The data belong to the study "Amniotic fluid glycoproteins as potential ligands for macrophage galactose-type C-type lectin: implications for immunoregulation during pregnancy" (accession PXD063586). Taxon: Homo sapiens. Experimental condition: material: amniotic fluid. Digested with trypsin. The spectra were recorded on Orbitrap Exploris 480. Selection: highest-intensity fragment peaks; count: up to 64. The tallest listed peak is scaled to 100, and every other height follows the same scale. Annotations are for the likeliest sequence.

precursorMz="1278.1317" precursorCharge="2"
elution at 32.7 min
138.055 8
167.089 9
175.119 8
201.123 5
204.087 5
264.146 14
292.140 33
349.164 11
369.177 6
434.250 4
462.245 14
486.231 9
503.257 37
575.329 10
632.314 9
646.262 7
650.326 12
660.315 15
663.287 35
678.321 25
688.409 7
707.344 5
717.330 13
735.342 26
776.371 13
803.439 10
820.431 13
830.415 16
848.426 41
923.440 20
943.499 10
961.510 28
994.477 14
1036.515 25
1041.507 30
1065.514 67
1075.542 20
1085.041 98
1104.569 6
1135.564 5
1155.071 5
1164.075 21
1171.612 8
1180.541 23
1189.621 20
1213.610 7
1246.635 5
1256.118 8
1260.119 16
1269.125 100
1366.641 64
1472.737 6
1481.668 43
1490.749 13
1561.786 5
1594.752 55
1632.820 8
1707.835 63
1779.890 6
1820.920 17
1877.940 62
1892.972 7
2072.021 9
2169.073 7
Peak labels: 175.119 (y1), 201.123 (a2), 264.146 (int(PH[Carbamidomethyl]-CO)), 292.140 (int(PH[Carbamidomethyl])), 349.164 (int(PH[Carbamidomethyl]G)), 369.177 (b4-H2O), 462.245 (int(PH[Carbamidomethyl]GI)), 486.231 (y5-NH3), 503.257 (y5), 575.329 (int(PH[Carbamidomethyl]GII)), 646.262 (y6-NH3), 650.326 (a6), 660.315 (b6-H2O), 663.287 (y6), 678.321 (b6), 688.409 (int(PH[Carbamidomethyl]GIIL)), 707.344 (a7), 717.330 (b7-H2O), 735.342 (b7), 776.371 (y7), 820.431 (a8), 830.415 (b8-H2O), 848.426 (b8), 923.440 (y8), 943.499 (b9-H2O), 961.510 (b9), 994.477 (y9), 1036.515 (y19++), 1065.514 (y10), 1075.542 (b20++), 1085.041 (y20++), 1135.564 (y21++), 1155.071 (y22-H2O++), 1164.075 (y22++), 1171.612 (b11-H2O), 1180.541 (y11), 1189.621 (b11), 1213.610 (y23++), 1269.125 (prec-H2O++), 1366.641 (y13), 1472.737 (b14-H2O), 1481.668 (y14), 1490.749 (b14), 1561.786 (b15), 1594.752 (y15), 1632.820 (b16), 1707.835 (y16), 1779.890 (b17), 1820.920 (y17), 1877.940 (y18), 1892.972 (b18), 2072.021 (y19), 2169.073 (y20)
Top candidate: EVGTPH[Carbamidomethyl]GIILDSVDAAFIC[Carbamidomethyl]PGSSR
Chance of being right: 90%
Molecular formula: C110H175N31O37S | Precursor error: +0.1 ppm | Intensity explained: 92% | Cleavages seen: 20 of 23 | From protein: Hemopexin (HPX, P02790) | Protein positions: 348-371 | Species: Homo sapiens